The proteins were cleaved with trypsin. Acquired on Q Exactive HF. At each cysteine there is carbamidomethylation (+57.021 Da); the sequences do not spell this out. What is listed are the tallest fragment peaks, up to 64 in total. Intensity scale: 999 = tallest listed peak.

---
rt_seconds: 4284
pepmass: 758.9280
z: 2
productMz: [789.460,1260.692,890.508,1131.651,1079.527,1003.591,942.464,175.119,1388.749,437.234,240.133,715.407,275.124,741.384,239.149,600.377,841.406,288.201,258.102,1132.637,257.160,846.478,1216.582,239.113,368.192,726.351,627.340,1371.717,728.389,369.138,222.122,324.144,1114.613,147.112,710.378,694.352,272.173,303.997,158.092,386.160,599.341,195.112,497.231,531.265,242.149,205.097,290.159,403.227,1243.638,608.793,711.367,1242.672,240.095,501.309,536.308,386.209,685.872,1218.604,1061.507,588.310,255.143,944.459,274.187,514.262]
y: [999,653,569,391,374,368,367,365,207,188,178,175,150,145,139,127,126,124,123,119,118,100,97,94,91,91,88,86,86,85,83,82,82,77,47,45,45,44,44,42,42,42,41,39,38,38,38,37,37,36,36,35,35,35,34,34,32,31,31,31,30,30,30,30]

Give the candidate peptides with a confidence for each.
1. KQEQLTPGVVYVR	99%

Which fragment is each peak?
789.46	y7
1260.69	y11
890.51	y8
1131.65	y10
1003.59	y9
175.12	y1
1388.75	y12
240.13	b2-NH3
239.15	b2-H2O
257.16	b2
368.19	b3-H2O
627.34	b5
1371.72	y12-NH3
728.39	b6
1114.61	y10-NH3
710.38	b6-H2O
158.09	y1-NH3
497.23	b4-NH3
242.15	QL internal
711.37	b6-NH3
1242.67	y11-H2O
685.87	y12-H2O^2
274.19	y2
514.26	b4

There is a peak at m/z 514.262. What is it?
At m/z 514.262: b4, corresponding to the first 4 residues (KQEQ), charge 1+.